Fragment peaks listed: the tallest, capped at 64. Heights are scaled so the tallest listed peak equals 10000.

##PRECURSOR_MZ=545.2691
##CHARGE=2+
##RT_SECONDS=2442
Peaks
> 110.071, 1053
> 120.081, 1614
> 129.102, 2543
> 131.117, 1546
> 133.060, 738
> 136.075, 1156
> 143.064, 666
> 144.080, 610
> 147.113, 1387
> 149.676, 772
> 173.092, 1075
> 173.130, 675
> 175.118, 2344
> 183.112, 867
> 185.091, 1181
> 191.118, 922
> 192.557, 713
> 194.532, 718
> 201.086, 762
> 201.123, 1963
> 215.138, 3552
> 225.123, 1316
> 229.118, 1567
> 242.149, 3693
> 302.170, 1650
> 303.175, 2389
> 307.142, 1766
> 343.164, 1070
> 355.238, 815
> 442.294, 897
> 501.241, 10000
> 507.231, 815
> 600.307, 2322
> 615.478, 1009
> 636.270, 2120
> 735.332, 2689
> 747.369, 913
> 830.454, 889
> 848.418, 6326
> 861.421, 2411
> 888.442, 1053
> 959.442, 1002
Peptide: LDNFVPNDR (0.99)
PTMs: none
Precursor error: -1.3 ppm
Protein match: 3-beta-hydroxysteroid-Delta(8),Delta(7)-isomerase (EBP, Q15125)
Species: Homo sapiens
Stretches of unproven order: L1-D2, P6-D8
Ions assigned: 501.241 [y(4)] | 861.421 [y(7)] | 175.118 [y(1)] | 600.307 [y(5)] | 201.123 [a(2)] | 120.081 [immonium F] | 229.118 [b(2)] | 343.164 [b(3)] | 747.369 [y(6)]

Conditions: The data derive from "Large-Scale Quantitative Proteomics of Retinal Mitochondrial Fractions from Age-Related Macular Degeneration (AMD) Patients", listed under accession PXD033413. This sample is of Homo sapiens origin. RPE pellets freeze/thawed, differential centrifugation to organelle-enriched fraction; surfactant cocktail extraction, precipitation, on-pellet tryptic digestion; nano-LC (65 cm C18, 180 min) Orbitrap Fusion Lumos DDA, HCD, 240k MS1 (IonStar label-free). Conditions of this sample: material: retinal pigment epithelium, organelle-enriched fraction; clinical group: no AMD (Minnesota Grading System stage 1). Digestion was done with trypsin. The instrument in this experiment was Orbitrap Fusion Lumos.